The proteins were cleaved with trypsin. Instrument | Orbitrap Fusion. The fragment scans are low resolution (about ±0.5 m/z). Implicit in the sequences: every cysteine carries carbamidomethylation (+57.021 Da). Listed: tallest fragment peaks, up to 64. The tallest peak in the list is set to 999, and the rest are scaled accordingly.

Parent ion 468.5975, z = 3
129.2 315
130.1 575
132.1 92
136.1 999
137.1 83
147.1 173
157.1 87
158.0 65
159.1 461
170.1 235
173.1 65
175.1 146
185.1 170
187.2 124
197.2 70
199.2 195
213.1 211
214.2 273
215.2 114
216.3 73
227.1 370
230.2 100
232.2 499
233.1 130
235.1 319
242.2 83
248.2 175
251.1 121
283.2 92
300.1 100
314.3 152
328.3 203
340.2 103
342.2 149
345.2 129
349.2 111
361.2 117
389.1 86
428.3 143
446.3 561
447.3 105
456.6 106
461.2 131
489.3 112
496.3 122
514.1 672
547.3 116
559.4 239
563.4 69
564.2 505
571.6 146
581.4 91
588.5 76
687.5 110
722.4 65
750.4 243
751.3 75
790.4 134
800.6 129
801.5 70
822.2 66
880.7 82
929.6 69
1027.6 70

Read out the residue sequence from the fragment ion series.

Precursor at m/z 468.5975 and 3+, hence neutral mass 1402.771 Da.

y ladder, read from the C-terminal end, beginning with water plus a proton (19.018):
y1 147.1: +128.1 = K/Q
y2 248.2: +101.1 = T
y3 349.2: +101.0 = T
y4 446.3: +97.1 = P
y5 559.4: +113.1 = L/I
y6 687.5: +128.1 = K/Q
y7 800.6: +113.1 = L/I
y8 929.6: +129.0 = E
Intact peptide (MH+) less the final y ion: 474.2 = an open gap

What the steps support is [474.2 Da]EL(K/Q)LPTT(K/Q); they leave the rest open. L is written for L/I.

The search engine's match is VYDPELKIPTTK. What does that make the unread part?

The gap of 474.2 is VYDP, calculated 474.211.
The whole peptide comes to 1402.771 Da, against 1402.771 measured.

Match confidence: very strong, 99%
Annotated peaks:
* 129.2 = y1-H2O
* 130.1 = y1-NH3
* 136.1 = imm. Y
* 147.1 = y1
* 175.1 = y3++
* 230.2 = y2-H2O or y6+++
* 235.1 = a2
* 248.2 = y2
* 349.2 = y3
* 428.3 = y4-H2O
* 446.3 = y4
* 447.3 = y4 13C
* 514.1 = y9++
* 559.4 = y5
* 571.6 = y10++
* 687.5 = y6
* 800.6 = y7
* 801.5 = y7 13C
* 929.6 = y8